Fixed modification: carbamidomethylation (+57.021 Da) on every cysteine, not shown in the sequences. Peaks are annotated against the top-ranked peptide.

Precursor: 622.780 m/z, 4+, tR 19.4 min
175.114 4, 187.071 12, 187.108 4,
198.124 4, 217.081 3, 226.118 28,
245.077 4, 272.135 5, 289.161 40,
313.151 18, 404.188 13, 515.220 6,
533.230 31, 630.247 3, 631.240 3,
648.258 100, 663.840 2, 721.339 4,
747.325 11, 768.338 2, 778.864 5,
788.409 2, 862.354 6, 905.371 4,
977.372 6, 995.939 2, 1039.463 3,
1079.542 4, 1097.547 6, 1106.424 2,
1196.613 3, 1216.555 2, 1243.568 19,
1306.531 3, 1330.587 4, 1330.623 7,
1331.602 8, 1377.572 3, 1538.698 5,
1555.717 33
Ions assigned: y2 289.161 | y3 404.188 | y4 533.230 | y5 648.258 | y6 747.325 | y7 862.354 | y8 977.372 | y9 1106.424 | y11 1306.531 | y12 1377.572 | b2 187.071 | y2-NH3 272.135 | y4-H2O 515.220 | y5-H2O 630.247 | internal-PQ-CO 198.124 | internal-ED-CO 217.081 | internal-PQ 226.118 | internal-ED 245.077 | internal-PQS 313.151
Interpretation: GEPQSPAAVHHATVEDDVDEDNR - high
Modified residues: none
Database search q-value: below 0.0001
Protein match: SHSP domain-containing protein (SMACR_04230, A0A8S8ZTD5)
Protein positions: 118-140
Protein's organism: Sordaria macrospora

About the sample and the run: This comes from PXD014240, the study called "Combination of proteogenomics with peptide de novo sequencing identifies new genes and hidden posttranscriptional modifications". Derived from Sordaria macrospora. Recorded for this sample: strain: R19027 (wild type); genotype: wild type; genome: PRJNA391581; material: mycelium; time: 7 days; medium: BMM liquid medium; method: trypsin digestion, pH 8. The proteins underwent trypsin digestion.